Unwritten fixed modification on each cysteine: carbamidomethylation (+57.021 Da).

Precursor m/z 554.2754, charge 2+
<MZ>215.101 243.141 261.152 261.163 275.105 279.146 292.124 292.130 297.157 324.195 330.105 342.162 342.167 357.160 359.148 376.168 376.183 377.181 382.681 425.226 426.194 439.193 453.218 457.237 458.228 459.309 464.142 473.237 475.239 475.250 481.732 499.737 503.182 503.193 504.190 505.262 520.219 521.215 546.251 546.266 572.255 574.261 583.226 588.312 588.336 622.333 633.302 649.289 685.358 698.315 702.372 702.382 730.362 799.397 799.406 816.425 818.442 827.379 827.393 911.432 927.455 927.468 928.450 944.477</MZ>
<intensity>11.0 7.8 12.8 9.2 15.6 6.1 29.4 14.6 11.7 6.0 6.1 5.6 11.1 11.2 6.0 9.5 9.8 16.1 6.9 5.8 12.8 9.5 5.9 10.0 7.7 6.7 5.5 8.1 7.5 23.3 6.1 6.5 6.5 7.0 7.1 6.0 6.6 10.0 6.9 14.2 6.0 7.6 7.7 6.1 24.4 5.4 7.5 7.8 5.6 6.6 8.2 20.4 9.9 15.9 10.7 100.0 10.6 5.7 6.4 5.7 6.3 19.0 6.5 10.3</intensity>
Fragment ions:
  261.152 y2 +NK
  376.183 y3 +D
  475.250 y4 +V
  588.336 y5 +I
  702.382 y6 +N
  816.425 y7 +N
  944.477 y8 +Q
  292.130 b2 +YQ
  520.219 b4 +NN
  633.302 b5 +I
  457.237 y4-H2O
  458.228 y4-NH3
  685.358 y6-NH3
  799.397 y7-NH3
  927.455 y8-NH3
  275.105 b2-NH3
  503.193 b4-NH3
  928.450 y8-NH3 isotope
Possible sequences:
1. YQNNIVDNK	99%
PTMs: none; Calculated mass: 1106.5356 Da; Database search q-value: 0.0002; Measured neutral mass: 1106.536 Da; Residues whose order the peaks leave open: N8-K9

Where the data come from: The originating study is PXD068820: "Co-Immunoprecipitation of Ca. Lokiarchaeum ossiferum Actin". The sample under study is from Candidatus Lokiarchaeum ossiferum. Experimental condition: material: formaldehyde-crosslinked cell lysate; treatment: IgG beads (control); extract: immunoprecipitation, on-bead digest. The digesting enzyme was trypsin. The mass spectrometer was timsTOF HT.